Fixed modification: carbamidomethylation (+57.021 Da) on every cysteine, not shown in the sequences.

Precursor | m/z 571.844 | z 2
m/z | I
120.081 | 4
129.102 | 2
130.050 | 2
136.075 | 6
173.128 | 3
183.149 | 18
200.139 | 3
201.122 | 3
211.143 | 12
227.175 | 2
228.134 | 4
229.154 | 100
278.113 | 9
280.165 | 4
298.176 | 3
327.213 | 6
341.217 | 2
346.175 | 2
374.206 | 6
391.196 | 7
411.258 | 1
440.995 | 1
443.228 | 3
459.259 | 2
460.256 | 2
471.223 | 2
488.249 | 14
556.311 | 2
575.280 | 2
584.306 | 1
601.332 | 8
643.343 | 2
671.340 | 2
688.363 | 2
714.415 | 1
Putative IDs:
1. LSPIYNLIPL - 99%
Mods: none; Chemical formula: C56H91N11O14; Calculated mass: 1141.6747 Da; Matched intensity: 80%; Cleavages seen: 5 of 9; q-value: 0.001; Protein match: Complement component C9 (C9, Q62930); Position in protein: 482-491; Organism: Rattus norvegicus; Termini: one end was not made by the enzyme; Order not shown by the fragments: L1-S2, Y5-N6, P9-L10
Ion assignments: y2+ +PL 229.154 | b2+ +LS 201.122 | b3+ +P 298.176 | b4+ +I 411.258 | b6+ +YN 688.363 | y2-H2O+ 211.143 | b3-H2O+ 280.165 | b5-H2O+ 556.311 | b6-NH3+ 671.340 | a2+ 173.128 | int NL-CO 200.139 | int LI 227.175 | int NL 228.134 | int YN 278.113 | int NLI 341.217 | int PIY 374.206 | int IYN 391.196 | int PIYN 488.249 | int PIYNL 601.332 | int PIYNLI 714.415 | imm Y 136.075

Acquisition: Sample: Rattus norvegicus. Sample conditions: method: nanoLC-MS/MS, data-dependent acquisition, label-free. Cleaved with trypsin.